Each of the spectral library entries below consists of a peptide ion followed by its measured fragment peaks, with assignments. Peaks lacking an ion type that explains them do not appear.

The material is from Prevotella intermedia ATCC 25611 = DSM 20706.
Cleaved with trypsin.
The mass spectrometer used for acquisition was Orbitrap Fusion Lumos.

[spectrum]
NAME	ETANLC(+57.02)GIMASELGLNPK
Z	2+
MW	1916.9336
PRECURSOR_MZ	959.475
[1502.773,159] = y14
[1389.684,731] = y13
[1229.654,719] = y12
[1172.633,180] = y11
[1059.549,1000] = y10
[928.509,474] = y9
[857.471,339] = y8
[770.439,130] = y7
[641.398,300] = y6
[529.261,230] = b5
[528.314,430] = y5
[511.251,467] = b5-H2O
[471.291,101] = y4
[416.177,222] = b4
[400.218,92] = internal TANL
[398.167,355] = b4-H2O
[358.208,495] = y3
[341.182,162] = y3-NH3
[331.143,184] = internal LC(+57.02)G
[302.134,96] = b3
[299.171,94] = internal ANL
[287.135,89] = internal TAN
[284.124,183] = b3-H2O
[244.165,465] = y2
[231.097,123] = b2
[228.134,120] = internal NL
[226.154,94] = y2-H2O
[213.087,117] = b2-H2O
[200.139,92] = internal NL-CO
[186.087,243] = internal AN
P(correct): 0.99

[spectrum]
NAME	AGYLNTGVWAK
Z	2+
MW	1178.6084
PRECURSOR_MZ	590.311
[888.493,329] = y8
[775.410,503] = y7
[758.386,146] = b8-H2O
[661.368,232] = y6
[560.319,162] = y5
[404.229,263] = y3
[292.129,338] = b3
[273.119,79] = internal NTG
[218.150,109] = y2
[216.097,146] = internal NT
[147.113,290] = y1
[136.075,1000] = imm Y
[130.086,113] = y1-NH3
[129.102,154] = y1-H2O
[129.066,163] = b2
[86.096,188] = imm L/I
P(correct): 0.99

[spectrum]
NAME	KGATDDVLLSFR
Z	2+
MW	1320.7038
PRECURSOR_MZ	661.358
[1193.616,1000] = y11
[1136.594,268] = y10
[1065.556,289] = y9
[964.508,307] = y8
[849.482,288] = y7
[734.455,190] = y6
[687.330,74] = b7
[652.848,283] = p-NH3²⁺
[652.352,217] = p-H2O²⁺
[635.387,224] = y5
[588.261,84] = b6
[522.303,136] = y4
[473.235,85] = b5
[409.218,110] = y3
[201.123,157] = internal LS
[175.119,183] = y1
[173.128,124] = internal LS-CO
[120.080,109] = imm F
[101.107,80] = a1
P(correct): 0.99